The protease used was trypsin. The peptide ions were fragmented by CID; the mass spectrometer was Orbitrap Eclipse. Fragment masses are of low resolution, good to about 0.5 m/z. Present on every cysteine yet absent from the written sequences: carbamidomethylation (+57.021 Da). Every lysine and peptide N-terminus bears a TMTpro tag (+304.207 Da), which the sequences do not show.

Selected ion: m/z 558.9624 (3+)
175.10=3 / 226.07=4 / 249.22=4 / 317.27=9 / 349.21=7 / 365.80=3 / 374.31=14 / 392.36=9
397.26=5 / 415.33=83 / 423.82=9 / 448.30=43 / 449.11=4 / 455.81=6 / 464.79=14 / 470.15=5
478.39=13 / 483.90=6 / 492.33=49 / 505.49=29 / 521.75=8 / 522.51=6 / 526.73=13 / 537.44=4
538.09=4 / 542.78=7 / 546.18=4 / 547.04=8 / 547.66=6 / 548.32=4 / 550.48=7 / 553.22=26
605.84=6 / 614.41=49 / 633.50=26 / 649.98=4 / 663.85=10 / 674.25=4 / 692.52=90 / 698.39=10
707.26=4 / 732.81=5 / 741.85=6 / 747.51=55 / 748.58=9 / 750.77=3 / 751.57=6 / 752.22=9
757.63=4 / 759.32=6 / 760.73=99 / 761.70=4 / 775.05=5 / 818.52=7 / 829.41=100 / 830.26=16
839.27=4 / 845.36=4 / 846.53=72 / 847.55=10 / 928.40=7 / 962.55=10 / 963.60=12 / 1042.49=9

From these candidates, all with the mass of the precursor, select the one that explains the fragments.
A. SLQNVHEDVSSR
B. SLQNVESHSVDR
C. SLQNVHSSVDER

Answer: A
How many b and y ions does each candidate match? 20 for A, 13 for B and 15 for C.

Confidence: almost certain
Peak identities:
349.21: y3+
448.30: y4+
692.52: y6+
829.41: y7+
415.33: y7++
464.79: y8++
1042.49: y9+
521.75: y9++
392.36: b1+
505.49: b2+
633.50: b3+
317.27: b3++
747.51: b4+
374.31: b4++
846.53: b5+
423.82: b5++
492.33: b6++
614.41: b8++
663.85: b9++
698.39: b10-H2O++
553.22: precursor-H2O+++
449.11: y4+ 13C
748.58: b4+ 13C
830.26: y7+ 13C
847.55: b5+ 13C